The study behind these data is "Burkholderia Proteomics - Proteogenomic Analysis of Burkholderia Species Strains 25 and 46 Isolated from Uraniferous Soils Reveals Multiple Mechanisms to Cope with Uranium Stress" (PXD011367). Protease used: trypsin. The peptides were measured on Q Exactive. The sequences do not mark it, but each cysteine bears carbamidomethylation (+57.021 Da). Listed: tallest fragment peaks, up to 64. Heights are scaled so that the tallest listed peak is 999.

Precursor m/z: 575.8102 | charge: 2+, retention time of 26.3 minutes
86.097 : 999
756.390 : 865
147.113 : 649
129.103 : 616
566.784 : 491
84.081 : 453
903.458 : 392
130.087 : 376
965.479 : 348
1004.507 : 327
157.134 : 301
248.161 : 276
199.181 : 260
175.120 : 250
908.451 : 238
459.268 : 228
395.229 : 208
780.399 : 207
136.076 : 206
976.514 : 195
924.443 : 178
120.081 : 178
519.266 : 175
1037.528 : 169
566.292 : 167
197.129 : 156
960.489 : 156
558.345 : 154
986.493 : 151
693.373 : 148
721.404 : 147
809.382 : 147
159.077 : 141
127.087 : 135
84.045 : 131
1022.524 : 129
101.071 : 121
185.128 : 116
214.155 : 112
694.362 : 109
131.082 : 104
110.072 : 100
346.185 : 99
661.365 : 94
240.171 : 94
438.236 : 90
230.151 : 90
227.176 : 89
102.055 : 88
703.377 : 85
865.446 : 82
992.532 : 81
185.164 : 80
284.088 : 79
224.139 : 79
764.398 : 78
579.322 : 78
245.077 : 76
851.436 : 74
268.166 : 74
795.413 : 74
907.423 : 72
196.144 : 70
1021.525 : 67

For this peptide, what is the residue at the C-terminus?
Lysine, K.

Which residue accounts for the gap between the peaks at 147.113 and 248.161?
A residue mass of 101.048, that of threonine (T), matches the observed gap of 101.048.

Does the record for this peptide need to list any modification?
No, nothing to report.

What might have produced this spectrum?
ILEREDFTK (firm)

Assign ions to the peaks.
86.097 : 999 Imm-L/I
756.390 : 865 b6
147.113 : 649 y1
129.103 : 616 y1-H2O
566.784 : 491 unassigned
84.081 : 453 Imm-K-NH3
903.458 : 392 b7
130.087 : 376 y1-NH3
965.479 : 348 unassigned
1004.507 : 327 b8
157.134 : 301 unassigned
248.161 : 276 y2
199.181 : 260 a2
175.120 : 250 unassigned
908.451 : 238 unassigned
459.268 : 228 unassigned
395.229 : 208 y3
780.399 : 207 unassigned
136.076 : 206 unassigned
976.514 : 195 a8
924.443 : 178 y7
120.081 : 178 Imm-F
519.266 : 175 y8++
1037.528 : 169 y8
566.292 : 167 unassigned
197.129 : 156 unassigned
960.489 : 156 unassigned
558.345 : 154 unassigned
986.493 : 151 b8-H2O
693.373 : 148 unassigned
721.404 : 147 unassigned
809.382 : 147 unassigned
159.077 : 141 unassigned
127.087 : 135 unassigned
84.045 : 131 Imm-E-H2O
1022.524 : 129 unassigned
101.071 : 121 unassigned
185.128 : 116 unassigned
214.155 : 112 unassigned
694.362 : 109 unassigned
131.082 : 104 unassigned
110.072 : 100 unassigned
346.185 : 99 unassigned
661.365 : 94 unassigned
240.171 : 94 unassigned
438.236 : 90 unassigned
230.151 : 90 y2-H2O
227.176 : 89 b2
102.055 : 88 Imm-E
703.377 : 85 unassigned
865.446 : 82 unassigned
992.532 : 81 unassigned
185.164 : 80 unassigned
284.088 : 79 unassigned
224.139 : 79 unassigned
764.398 : 78 unassigned
579.322 : 78 unassigned
245.077 : 76 internal-ED
851.436 : 74 unassigned
268.166 : 74 unassigned
795.413 : 74 unassigned
907.423 : 72 y7-NH3
196.144 : 70 unassigned
1021.525 : 67 unassigned
Probably mixed in: ALGGASGGYVAAR (2+, m/z 575.31): y1 175.120, b2 185.128, y5 579.322, y7 693.373, y8 780.399, y9 851.436, y11 965.479